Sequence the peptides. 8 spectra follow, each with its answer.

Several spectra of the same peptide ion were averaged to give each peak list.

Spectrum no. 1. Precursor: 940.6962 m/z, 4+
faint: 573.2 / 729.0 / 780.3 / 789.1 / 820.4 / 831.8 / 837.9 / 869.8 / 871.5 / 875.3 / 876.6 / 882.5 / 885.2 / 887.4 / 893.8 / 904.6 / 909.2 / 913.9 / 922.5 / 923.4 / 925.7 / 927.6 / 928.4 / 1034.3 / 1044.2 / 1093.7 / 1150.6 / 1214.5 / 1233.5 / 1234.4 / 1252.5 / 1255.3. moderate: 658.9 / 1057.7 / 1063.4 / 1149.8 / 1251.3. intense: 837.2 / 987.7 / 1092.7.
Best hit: VVC[Carbamidomethyl]DVSC[Carbamidomethyl]DTTNPNNPIPIYNVNTTFDHPTVEVK 0.90
Peak identities: {"882.5": "y15++", "987.7": "y17++", "658.9": "y17+++", "1044.2": "y18++", "1092.7": "y19++", "729.0": "y19+++", "1149.8": "y20++", "1255.3": "y22++", "837.2": "y22+++", "1063.4": "y28+++", "573.2": "b5", "820.4": "b7", "1251.3": "b11", "789.1": "b14++", "1233.5": "b11-H2O", "1252.5": "b11 iso1"}

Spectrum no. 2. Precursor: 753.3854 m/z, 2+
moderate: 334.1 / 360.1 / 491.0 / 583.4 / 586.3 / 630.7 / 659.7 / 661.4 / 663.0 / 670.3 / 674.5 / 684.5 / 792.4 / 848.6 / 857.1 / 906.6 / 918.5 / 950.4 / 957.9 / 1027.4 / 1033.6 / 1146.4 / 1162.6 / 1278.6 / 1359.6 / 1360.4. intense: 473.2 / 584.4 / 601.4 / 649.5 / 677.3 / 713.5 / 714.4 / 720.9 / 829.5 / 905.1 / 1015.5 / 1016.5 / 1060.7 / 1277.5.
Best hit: VEDFWDIQLNVK 0.99
Peak identities: {"360.1": "y3", "473.2": "y4", "601.4": "y5", "714.4": "y6", "829.5": "y7", "1015.5": "y8", "1162.6": "y9", "1277.5": "y10", "491.0": "b4", "677.3": "b5", "792.4": "b6", "1033.6": "b8", "1146.4": "b9", "1359.6": "b11", "583.4": "y5-H2O", "1016.5": "y8 iso1", "1278.6": "y10 iso1", "1360.4": "b11 iso1"}

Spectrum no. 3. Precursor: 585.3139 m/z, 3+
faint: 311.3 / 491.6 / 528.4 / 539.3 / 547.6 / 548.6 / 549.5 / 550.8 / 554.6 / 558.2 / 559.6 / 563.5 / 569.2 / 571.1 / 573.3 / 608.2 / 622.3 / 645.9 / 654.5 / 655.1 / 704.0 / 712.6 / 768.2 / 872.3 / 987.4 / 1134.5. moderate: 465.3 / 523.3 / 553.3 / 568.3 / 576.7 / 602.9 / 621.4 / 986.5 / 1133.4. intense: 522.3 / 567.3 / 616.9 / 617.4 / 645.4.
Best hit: VGAPLTDFANFVGPVIH 0.90
Peak identities: {"465.3": "y4", "522.3": "y5", "621.4": "y6", "311.3": "y6++", "550.8": "y10++", "539.3": "b6", "654.5": "b7", "986.5": "b10", "567.3": "b11++", "616.9": "b12++", "645.4": "b13++", "558.2": "b11-H2O++", "608.2": "y11++ or b12-H2O++", "523.3": "y5 iso1", "622.3": "y6 iso1", "987.4": "b10 iso1"}

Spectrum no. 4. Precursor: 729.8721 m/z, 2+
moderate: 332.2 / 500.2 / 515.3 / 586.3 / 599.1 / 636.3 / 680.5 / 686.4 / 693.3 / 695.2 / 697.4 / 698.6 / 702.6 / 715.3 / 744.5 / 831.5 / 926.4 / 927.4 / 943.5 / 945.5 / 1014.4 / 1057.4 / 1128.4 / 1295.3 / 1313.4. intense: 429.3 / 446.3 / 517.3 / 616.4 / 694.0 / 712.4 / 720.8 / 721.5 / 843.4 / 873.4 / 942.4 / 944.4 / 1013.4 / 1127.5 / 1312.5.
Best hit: VAAC[Carbamidomethyl]IAEQVANGQK 0.99
Peak identities: {"332.2": "y3", "446.3": "y4", "517.3": "y5", "616.4": "y6", "744.5": "y7", "873.4": "y8", "944.4": "y9", "1057.4": "y10", "680.5": "y13++", "515.3": "b5", "586.3": "b6", "715.3": "b7", "843.4": "b8", "942.4": "b9", "1013.4": "b10", "1127.5": "b11", "1312.5": "b13", "500.2": "y5-NH3", "926.4": "y9-H2O", "927.4": "y9-NH3", "697.4": "b7-H2O", "720.8": "parent-H2O++", "943.5": "b9 iso1", "945.5": "y9 iso1", "1014.4": "b10 iso1", "1128.4": "b11 iso1", "1313.4": "b13 iso1"}

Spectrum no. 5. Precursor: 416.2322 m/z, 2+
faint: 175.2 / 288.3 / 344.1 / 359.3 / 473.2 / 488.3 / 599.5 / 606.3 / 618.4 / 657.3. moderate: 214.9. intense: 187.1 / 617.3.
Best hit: TIEEAIR 0.99
Peak identities: {"359.3": "y3", "488.3": "y4", "617.3": "y5", "214.9": "b2", "473.2": "b4", "657.3": "b6", "187.1": "a2", "618.4": "y5 iso1"}

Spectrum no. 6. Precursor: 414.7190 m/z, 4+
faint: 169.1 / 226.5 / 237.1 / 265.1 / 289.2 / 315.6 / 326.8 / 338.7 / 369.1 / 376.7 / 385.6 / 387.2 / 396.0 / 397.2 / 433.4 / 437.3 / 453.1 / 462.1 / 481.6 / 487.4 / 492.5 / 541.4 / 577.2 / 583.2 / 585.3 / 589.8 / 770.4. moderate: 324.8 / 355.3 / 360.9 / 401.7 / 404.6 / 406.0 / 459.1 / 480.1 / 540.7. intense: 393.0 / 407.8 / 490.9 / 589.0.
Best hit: YTSQPVDIHWKPGK 0.90
Peak identities: {"376.7": "y6++", "433.4": "y7++", "490.9": "y8++", "540.7": "y9++", "360.9": "y9+++", "589.0": "y10++", "393.0": "y10+++", "265.1": "b2", "480.1": "b4", "577.2": "b5", "338.7": "b6++", "462.1": "b4-H2O", "237.1": "a2"}

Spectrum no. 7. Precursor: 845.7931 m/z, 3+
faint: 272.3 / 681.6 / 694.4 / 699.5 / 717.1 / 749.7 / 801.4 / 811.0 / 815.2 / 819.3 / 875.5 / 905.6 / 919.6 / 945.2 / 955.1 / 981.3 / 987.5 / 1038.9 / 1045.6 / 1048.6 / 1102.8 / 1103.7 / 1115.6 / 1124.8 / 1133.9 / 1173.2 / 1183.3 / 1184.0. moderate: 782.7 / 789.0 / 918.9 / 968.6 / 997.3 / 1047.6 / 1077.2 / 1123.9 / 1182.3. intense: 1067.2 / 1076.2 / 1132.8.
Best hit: TAVLGTGVSAFVFHFPFLEALPSK 0.90
Peak identities: {"717.1": "y12++", "875.5": "y15++", "918.9": "y16++", "968.6": "y17++", "997.3": "y18++", "1047.6": "y19++", "1076.2": "y20++", "1132.8": "y21++", "1182.3": "y22++", "272.3": "b3", "699.5": "b8", "1103.7": "b12", "694.4": "b14++", "1067.2": "y20-H2O++", "1123.9": "y21-H2O++", "1173.2": "y22-H2O++", "782.7": "y22-H2O+++"}

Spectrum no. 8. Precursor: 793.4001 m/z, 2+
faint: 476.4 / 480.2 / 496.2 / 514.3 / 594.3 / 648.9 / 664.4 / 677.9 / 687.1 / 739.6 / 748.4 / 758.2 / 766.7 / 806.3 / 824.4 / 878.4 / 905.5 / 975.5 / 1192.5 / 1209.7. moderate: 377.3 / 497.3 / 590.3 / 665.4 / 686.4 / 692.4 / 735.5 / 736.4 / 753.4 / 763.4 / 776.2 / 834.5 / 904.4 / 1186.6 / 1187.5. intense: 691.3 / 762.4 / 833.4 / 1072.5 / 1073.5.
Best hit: TLGQNPAAAATNVSDR 0.99
Peak identities: {"377.3": "y3", "476.4": "y4", "590.3": "y5", "691.3": "y6", "762.4": "y7", "833.4": "y8", "904.4": "y9", "975.5": "y10", "1072.5": "y11", "1186.6": "y12", "686.4": "y14++", "514.3": "b5", "753.4": "b8", "824.4": "b9", "1209.7": "b13", "496.2": "b5-H2O", "497.3": "b5-NH3", "594.3": "b6-NH3", "664.4": "b7-H2O", "665.4": "b7-NH3", "736.4": "b8-NH3", "806.3": "b9-H2O", "878.4": "b10-NH3", "1192.5": "b13-NH3", "692.4": "y6 iso1", "763.4": "y7 iso1", "834.5": "y8 iso1", "905.5": "y9 iso1", "1073.5": "y11 iso1", "1187.5": "y12 iso1"}

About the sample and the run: The sample originates from Schizosaccharomyces pombe. Peptide fragmentation: CID. Fragment masses are of low resolution, good to about 0.5 m/z.